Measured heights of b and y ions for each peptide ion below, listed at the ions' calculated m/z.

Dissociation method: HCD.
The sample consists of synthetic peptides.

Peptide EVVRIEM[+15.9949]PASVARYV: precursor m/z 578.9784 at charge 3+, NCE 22
118.086	2	y1
229.118	7	b2
281.150	1	y2
304.182	3	y5++
328.187	1	b3
347.698	4	y6++
363.711	1	b6++
431.743	56	y8++
437.229	34	b7++
484.288	1	b4
485.755	15	b8++
505.260	8	y9++
508.288	25	y4
521.273	29	b9++
564.790	9	b10++
569.782	1	y10++
597.372	2	b5
607.356	23	y5
614.324	1	b11++
626.324	1	y11++
649.842	1	b12++
694.388	100	y6
704.374	4	y12++
726.414	6	b6
727.893	1	b13++
753.909	19	y13++
765.425	6	y7
803.443	1	y14++
809.424	2	b14++
862.478	35	y8
873.450	28	b7
1009.514	1	y9
1041.540	1	b9
1128.572	1	b10

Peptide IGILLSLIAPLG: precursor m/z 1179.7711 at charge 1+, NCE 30
284.197	90	b3
286.176	35	y3
397.281	67	b4
597.397	100	b6
710.481	81	b7

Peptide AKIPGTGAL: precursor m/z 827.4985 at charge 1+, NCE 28
200.139	2	b2
203.139	1	y2
313.223	2	b3
361.208	1	y4
410.276	1	b4
418.230	1	y5
467.298	1	b5
515.282	100	y6
568.345	3	b6
625.367	1	b7
628.366	10	y7
696.404	4	b8
756.461	1	y8

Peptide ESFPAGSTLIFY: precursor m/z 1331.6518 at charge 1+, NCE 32
217.082	29	b2
329.150	98	y2
364.150	60	b3
532.240	40	b5
589.262	100	b6
676.294	51	b7
777.341	72	b8
890.425	100	b9
968.509	55	y9
1003.509	41	b10

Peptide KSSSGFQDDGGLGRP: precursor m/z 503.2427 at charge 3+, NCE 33
116.071	27	y1
165.100	4	y3++
216.134	5	b2
221.642	5	y4++
272.172	4	y2
278.664	2	y6++
303.166	4	b3
329.193	100	y3
390.198	5	b4
442.277	33	y4
447.220	45	b5
499.299	40	y5
556.320	89	y6
594.288	50	b6
671.347	34	y7
722.347	11	b7
786.374	42	y8
837.374	8	b8
1066.444	7	b11

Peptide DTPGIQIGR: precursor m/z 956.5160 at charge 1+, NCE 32
175.119	8	y1
345.224	7	y3
371.156	5	b4
643.389	5	y6
740.441	13	y7
841.489	100	y8

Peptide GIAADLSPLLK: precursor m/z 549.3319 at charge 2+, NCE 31
147.113	15	y1
171.113	79	b2
242.150	68	b3
260.197	7	y2
313.187	11	b4
428.214	11	b5
428.761	3	y8++
464.279	5	y9++
470.334	37	y4
541.298	3	b6
557.366	39	y5
670.450	32	y6
785.477	93	y7
838.467	5	b9
856.514	72	y8
927.551	100	y9